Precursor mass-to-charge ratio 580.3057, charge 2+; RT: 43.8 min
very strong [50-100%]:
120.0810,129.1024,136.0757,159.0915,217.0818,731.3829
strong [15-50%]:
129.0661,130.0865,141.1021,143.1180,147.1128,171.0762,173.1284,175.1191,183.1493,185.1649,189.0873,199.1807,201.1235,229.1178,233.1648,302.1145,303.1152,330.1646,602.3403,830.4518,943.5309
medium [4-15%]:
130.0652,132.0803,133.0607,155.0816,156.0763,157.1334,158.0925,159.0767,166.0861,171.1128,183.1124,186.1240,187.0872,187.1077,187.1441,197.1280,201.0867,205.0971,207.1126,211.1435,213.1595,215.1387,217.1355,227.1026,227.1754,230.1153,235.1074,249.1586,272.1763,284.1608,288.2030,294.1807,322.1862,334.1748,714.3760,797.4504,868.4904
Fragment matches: 175.1191 is y1 | 288.2030 is y2 | 602.3403 is y4 | 731.3829 is y5 | 830.4518 is y6 | 943.5309 is y7 | 217.0818 is b2 | 330.1646 is b3 | 158.0925 is y1-NH3 | 189.0873 is a2 | 159.0915 is imm W
Best hit: TDLVEWQLR
Reliability: strong
Mods: none | Theoretical neutral mass: 1158.6033 Da | Matched intensity: 32% | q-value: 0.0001 | Peptide ends: one end was not made by the enzyme | Stretches of unproven order: T1-D2, W6-Q7

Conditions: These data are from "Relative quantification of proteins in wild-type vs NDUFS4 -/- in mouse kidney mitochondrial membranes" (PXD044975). Organism: Mus musculus. Sample details: material: kidney mitochondrial membranes; genotype: Ndufs4 knockout (-/-); health: Leigh syndrome model; time: age 4-5 weeks. Protease for the digest: trypsin. MS instrument: Q Exactive HF | fragmentation: HCD.